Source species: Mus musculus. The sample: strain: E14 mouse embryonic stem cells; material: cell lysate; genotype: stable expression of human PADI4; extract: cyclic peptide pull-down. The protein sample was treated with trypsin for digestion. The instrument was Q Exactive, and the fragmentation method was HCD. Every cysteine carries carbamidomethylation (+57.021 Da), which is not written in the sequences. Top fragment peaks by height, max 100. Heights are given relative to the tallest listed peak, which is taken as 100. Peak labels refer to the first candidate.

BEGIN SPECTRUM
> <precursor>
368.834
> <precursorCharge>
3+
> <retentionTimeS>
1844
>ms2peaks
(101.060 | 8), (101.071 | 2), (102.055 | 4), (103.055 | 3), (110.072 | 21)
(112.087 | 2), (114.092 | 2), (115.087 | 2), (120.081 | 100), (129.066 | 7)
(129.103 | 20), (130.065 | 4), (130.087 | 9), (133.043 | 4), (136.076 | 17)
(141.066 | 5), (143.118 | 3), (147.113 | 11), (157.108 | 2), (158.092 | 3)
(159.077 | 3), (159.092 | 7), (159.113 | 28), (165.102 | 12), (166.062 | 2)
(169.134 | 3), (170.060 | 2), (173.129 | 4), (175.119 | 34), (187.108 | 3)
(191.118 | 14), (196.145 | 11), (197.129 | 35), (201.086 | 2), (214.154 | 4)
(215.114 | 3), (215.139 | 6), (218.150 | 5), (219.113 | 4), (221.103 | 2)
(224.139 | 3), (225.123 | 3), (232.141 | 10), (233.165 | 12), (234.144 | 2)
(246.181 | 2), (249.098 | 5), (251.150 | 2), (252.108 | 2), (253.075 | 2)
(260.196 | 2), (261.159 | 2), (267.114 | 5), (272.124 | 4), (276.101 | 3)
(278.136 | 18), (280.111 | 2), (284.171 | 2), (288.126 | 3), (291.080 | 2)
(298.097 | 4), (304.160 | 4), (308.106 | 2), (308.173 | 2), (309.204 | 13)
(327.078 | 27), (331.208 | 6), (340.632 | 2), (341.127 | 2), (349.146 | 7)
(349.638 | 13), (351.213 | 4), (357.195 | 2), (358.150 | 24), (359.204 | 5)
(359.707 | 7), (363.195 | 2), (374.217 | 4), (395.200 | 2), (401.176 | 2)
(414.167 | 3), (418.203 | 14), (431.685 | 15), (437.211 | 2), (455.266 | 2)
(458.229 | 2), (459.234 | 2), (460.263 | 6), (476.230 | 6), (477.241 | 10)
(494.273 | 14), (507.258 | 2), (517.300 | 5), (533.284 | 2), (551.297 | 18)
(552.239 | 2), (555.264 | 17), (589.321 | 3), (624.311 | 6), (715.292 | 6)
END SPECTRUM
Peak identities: 175.119 is y1, 304.160 is y2, 418.203 is y3, 555.264 is y4, 278.136 is y4^2, 715.292 is y5, 358.150 is y5^2, 431.685 is y6^2, 288.126 is y6^3, 401.176 is b6^2, 157.108 is y1-18, 158.092 is y1-17, 349.146 is y5-18^2, 349.638 is y5-17^2, 225.123 is b2-18, 102.055 is a1, 215.139 is a2, 110.072 is immonium H, 112.087 is immonium R-17, 120.081 is immonium F, 133.043 is immonium C(cam)
Call: ELFCHNER
Confidence in the match: 99%
Modified residues: only the fixed ones
Chemical formula: C46H69N15O15S
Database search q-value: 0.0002
Source protein: Phosphatidylserine decarboxylase proenzyme, mitochondrial (Pisd, Q8BSF4)
Protein positions: 294-301
Species: Mus musculus
Measured neutral mass: 1103.480 Da